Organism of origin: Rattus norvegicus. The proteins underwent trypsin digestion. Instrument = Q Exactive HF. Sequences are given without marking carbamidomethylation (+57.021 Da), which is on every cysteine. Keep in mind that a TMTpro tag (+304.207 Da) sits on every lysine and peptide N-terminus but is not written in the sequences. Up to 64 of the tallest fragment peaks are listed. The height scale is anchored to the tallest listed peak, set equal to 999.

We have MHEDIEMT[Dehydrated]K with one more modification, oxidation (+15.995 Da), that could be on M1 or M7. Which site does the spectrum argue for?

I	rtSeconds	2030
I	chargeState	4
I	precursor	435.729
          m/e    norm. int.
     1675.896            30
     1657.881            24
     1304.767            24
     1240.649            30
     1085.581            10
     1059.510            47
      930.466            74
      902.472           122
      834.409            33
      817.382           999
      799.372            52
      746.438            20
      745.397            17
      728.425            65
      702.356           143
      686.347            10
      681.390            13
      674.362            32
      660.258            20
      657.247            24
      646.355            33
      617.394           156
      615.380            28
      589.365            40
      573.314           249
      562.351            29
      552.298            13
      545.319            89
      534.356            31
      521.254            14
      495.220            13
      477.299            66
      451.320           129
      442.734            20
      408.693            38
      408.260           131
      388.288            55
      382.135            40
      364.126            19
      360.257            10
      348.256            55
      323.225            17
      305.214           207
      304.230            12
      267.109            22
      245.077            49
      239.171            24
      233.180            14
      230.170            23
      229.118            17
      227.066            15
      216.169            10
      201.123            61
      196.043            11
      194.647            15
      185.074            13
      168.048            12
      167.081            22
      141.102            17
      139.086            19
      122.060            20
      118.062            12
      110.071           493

M7 bears the modification, and the peptide is MHEDIEM[Oxidation]T[Dehydrated]K. The fragment evidence, b2 at 573.314, b3 at 702.356 and b4 at 817.382, agrees with M7 but not with M1.

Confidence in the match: good
Annotation: 110.071 is imm H, 201.123 is internal DI-CO, 227.066 is internal ED-H2O, 229.118 is internal DI, 245.077 is internal ED, 267.109 is internal HE, 305.214 is intact tag, 364.126 is internal HED-H2O, 382.135 is internal HED, 408.260 is a1, 451.320 is y1, 495.220 is internal HEDI, 521.254 is b6-H2O^2, 534.356 is y2, 545.319 is a2, 573.314 is b2, 617.394 is y3-CH4SO, 674.362 is a3, 681.390 is y3, 702.356 is b3, 746.438 is y4-CH4SO, 799.372 is b4-H2O, 817.382 is b4, 902.472 is a5, 930.466 is b5, 1059.510 is b6, 1240.649 is y8-CH4SO